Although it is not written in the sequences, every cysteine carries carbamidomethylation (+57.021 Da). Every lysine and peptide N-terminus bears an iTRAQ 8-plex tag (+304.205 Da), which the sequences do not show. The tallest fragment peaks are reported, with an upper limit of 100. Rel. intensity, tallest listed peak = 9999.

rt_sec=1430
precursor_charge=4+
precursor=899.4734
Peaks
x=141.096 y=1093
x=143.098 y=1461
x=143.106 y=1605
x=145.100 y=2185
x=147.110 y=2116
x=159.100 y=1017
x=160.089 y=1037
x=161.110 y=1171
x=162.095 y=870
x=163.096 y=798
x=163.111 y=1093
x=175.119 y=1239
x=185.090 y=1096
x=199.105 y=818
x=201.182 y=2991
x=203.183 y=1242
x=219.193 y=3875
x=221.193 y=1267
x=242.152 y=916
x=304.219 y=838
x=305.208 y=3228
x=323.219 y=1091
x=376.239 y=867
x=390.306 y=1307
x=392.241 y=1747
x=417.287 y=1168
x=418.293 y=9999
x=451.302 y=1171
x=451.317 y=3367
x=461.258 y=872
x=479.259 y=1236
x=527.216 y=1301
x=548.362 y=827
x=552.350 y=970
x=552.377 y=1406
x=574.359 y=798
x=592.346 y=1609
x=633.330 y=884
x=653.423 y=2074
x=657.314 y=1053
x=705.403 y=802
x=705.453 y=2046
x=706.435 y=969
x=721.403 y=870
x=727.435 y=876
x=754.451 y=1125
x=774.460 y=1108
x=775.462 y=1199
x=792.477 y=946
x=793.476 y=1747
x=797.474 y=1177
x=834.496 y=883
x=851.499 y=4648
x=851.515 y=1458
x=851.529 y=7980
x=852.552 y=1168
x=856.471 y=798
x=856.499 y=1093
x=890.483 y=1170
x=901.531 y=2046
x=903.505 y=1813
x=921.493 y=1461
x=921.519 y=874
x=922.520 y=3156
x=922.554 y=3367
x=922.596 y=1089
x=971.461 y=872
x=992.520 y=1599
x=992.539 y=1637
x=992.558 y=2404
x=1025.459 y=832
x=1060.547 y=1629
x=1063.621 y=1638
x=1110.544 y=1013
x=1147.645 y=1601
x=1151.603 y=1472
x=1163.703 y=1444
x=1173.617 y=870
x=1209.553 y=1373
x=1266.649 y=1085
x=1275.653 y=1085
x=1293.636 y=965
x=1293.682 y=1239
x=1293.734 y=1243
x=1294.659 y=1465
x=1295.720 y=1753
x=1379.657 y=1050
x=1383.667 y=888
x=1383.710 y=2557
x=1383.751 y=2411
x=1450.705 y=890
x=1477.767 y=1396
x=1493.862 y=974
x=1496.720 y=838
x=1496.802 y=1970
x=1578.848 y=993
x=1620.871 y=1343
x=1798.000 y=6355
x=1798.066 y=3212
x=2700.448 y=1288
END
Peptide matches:
- SSLISEAATEPSPSPEQGN[Deamidated]GSVAAVAPTTTK with an M+1 precursor: 0.85
Bonds covered: 14 of 30
Observed mass: 3593.864 Da (M+1 peak)
Residues whose order the peaks leave open: S2-I4, A8-E10, P11-S12, P13-Q17, G18-V22, A23-V25
Ion assignments:
y1: 451.317
y6: 922.554
b6 isotope: 922.520
b7: 992.558
y3: 653.423
b4: 705.453
b6-H2O: 903.505
b1: 392.241
b5 isotope: 793.476
y5: 851.515
y9: 1163.703
b12: 1477.767
b10: 1293.682
b5-H2O isotope: 775.462
y4: 754.451
b5-H2O: 774.460
b10-H2O: 1275.653
y14: 1578.848
b5: 792.477
y5-NH3: 834.496
b6: 921.519
b2-H2O: 461.258
b3-H2O: 574.359

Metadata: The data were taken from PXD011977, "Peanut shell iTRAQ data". The specimen is from Arachis hypogaea. enzyme=trypsin. Mass spectrometer used: TripleTOF 5600.